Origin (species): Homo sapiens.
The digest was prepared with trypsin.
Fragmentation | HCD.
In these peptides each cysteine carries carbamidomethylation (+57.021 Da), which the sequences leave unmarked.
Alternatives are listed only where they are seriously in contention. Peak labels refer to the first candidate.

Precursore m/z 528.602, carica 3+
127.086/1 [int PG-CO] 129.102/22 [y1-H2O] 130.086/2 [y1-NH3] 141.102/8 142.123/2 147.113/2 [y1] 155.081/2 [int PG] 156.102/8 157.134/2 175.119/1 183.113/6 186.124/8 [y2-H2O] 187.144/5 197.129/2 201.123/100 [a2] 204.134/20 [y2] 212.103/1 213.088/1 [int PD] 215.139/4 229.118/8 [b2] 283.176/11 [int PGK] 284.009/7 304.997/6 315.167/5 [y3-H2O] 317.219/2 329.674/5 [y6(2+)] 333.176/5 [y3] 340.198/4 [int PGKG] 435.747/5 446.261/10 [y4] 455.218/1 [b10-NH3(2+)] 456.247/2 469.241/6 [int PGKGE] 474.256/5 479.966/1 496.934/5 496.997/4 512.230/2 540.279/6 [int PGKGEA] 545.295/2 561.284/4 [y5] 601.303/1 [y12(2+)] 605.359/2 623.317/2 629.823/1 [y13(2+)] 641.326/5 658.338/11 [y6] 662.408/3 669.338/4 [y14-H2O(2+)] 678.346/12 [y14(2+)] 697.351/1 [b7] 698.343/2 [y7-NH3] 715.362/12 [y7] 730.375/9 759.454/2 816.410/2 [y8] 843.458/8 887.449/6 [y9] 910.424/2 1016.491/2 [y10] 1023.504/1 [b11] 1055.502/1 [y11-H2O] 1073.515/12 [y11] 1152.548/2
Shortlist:
  DIPGKGEATGPDLEGK, probability 0.99
Molecular formula: C67H110N18O26; Calculated monoisotopic mass: 1582.7839 Da; Protein: Matrix extracellular phosphoglycoprotein (MEPE, Q9NQ76); Protein positions: 264-279; Precursor neutral mass: 1582.784 Da